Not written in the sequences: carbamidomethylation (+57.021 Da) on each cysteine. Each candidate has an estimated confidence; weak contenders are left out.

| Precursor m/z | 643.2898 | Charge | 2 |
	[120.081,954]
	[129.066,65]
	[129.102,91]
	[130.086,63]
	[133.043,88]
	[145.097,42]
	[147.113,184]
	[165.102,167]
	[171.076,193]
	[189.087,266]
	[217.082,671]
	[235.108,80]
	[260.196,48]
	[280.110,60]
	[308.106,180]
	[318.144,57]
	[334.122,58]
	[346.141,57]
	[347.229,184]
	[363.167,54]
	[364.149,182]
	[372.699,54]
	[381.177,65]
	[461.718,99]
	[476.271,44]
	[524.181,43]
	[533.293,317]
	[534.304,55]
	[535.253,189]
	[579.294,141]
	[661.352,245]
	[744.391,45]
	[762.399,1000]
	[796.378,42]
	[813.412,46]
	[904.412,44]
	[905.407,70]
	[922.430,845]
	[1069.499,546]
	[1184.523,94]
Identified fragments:
m/z 147.113: y1
m/z 260.196: y2
m/z 347.229: y3
m/z 476.271: y4
m/z 533.293: y5
m/z 661.352: y6
m/z 762.399: y7
m/z 922.430: y8
m/z 461.718: y8(2+)
m/z 1069.499: y9
m/z 535.253: y9(2+)
m/z 1184.523: y10
m/z 217.082: b2
m/z 364.149: b3
m/z 524.181: b4
m/z 129.102: y1-H2O
m/z 130.086: y1-NH3
m/z 744.391: y7-H2O
m/z 372.699: y7-H2O(2+)
m/z 904.412: y8-H2O
m/z 905.407: y8-NH3
m/z 346.141: b3-H2O
m/z 189.087: a2
m/z 280.110: int(FC-CO)
m/z 308.106: int(FC)
m/z 120.081: immonium F
m/z 133.043: immonium C(cam)
Plausible peptides:
#1 TDFCTQGESIK (secure, 99%)
Molecular formula: C53H84N14O21S | Monoisotopic mass: 1284.5656 Da | Precursor mass error: -0.4 ppm | Share of listed intensity explained: 86% | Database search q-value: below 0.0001 | Taxon: Scophthalmus maximus | Observed mass: 1284.565 Da

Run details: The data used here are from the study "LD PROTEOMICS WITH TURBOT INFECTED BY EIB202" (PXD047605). The material is from Scophthalmus maximus. The sample: material: liver lipid droplets; time: 48 hours post-injection; treatment: PBS injection (control). Proteins were subjected to digestion with trypsin. For these measurements the instrument was Q Exactive HF and fragmentation was done by HCD.